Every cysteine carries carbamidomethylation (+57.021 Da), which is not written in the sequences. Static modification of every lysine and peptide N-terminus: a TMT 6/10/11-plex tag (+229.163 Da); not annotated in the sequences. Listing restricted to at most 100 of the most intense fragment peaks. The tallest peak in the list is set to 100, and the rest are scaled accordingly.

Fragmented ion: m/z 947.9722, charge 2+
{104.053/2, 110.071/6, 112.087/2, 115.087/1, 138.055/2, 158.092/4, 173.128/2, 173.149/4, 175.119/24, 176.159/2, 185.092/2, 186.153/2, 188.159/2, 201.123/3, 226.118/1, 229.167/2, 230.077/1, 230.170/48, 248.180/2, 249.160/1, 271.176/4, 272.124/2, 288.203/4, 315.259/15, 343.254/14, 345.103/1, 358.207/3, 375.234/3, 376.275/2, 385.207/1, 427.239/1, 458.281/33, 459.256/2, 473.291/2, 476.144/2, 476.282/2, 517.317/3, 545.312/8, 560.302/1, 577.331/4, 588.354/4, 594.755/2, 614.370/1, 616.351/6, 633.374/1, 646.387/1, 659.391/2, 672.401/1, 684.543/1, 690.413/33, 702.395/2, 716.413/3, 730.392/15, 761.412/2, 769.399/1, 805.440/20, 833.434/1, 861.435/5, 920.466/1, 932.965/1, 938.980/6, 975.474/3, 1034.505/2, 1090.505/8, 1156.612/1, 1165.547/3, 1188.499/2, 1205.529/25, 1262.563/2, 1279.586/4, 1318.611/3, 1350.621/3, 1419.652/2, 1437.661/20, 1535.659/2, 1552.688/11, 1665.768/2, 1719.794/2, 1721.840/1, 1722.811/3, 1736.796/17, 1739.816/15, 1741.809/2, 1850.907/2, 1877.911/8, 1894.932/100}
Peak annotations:
175.119  y1
288.203  y2
375.234  y3
476.282  y4
577.331  y5
690.413  y6
805.440  y7
920.466  y8
1034.505  y9
1165.547  y10
1279.586  y11
1350.621  y12
1437.661  y13
1552.688  y14
343.254  b1
458.281  b2
545.312  b3
616.351  b4
730.392  b5
861.435  b6
975.474  b7
1090.505  b8
1205.529  b9
1318.611  b10
1419.652  b11
158.092  y1-NH3
271.176  y2-NH3
358.207  y3-NH3
459.256  y4-NH3
560.302  y5-NH3
672.401  y6-H2O
1262.563  y11-NH3
1535.659  y14-NH3
1188.499  b9-NH3
315.259  a1
517.317  a3
588.354  a4
702.395  a5
833.434  a6
1894.932  precursor
173.128  internal SL-CO
201.123  internal SL
230.077  internal ND
345.103  internal NDD
476.144  internal MNDD
104.053  imm. M
112.087  imm. R-NH3
230.170  cleaved tag
Possible identities:
1. IDSANMNDDITTSLR (near certain, 99%)
Modified residues: only the fixed ones | Theoretical neutral mass: 1893.9305 Da | Precursor error: -0.3 ppm | Share of listed intensity explained: 81% | Bonds covered: 14 of 14 | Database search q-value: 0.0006 | Protein's organism: Homo sapiens | Order not fixed by the main ion series: none

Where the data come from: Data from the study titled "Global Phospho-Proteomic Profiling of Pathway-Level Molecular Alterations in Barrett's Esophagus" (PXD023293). The sample derives from Homo sapiens. Sample details: material: esophageal biopsy; multiplexed: Barrett's esophagus, paired adjacent normal and non-Barrett's control biopsies. Protease: trypsin. Note that the instrument was Q Exactive HF-X. Fragment peaks have been charge-reduced to 1+ wherever their charge could be determined.